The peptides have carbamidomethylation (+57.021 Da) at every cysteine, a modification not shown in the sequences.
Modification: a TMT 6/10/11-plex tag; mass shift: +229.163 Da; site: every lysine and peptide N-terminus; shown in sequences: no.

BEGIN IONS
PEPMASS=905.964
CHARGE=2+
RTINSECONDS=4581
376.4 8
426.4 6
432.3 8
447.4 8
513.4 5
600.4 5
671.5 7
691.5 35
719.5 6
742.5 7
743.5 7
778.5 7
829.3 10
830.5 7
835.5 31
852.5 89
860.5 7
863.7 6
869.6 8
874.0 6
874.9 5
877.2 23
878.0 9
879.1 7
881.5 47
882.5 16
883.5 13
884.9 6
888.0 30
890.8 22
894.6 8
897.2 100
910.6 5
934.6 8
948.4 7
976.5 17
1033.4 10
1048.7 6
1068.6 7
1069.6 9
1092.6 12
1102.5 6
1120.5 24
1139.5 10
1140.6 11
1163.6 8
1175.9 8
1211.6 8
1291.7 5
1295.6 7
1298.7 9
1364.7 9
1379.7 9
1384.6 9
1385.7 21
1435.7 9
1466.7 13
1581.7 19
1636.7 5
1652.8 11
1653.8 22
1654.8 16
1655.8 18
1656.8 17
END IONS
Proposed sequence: DGNSCNVGSPFAK, probability 99%
Modified residues: only the fixed ones; Elemental formula: C71[13C]8H125N19[15N]2O25S; Matched intensity: 37%; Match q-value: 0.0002; Protein's organism: Homo sapiens; Neutral mass: 1809.913 Da; Residues whose order the peaks leave open: G2-N3, S4-C5, P10-F11
What each peak is: 376.4 y1; 447.4 y2; 691.5 y4; 778.5 y5; 835.5 y6; 877.2 b6; 878.0 b6 iso1; 897.2 precursor-H2O 2+; 934.6 y7; 948.4 a7; 976.5 b7; 1033.4 b8; 1048.7 y8; 1102.5 b9-H2O; 1120.5 b9; 1295.6 y10; 1364.7 b11; 1435.7 b12; 1466.7 y12

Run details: The sample is from Homo sapiens. Protein cleavage by trypsin. Tandem mass spectra were obtained on Orbitrap Fusion Lumos by means of CID fragmentation. Expect fragment mass errors of up to 0.5 m/z.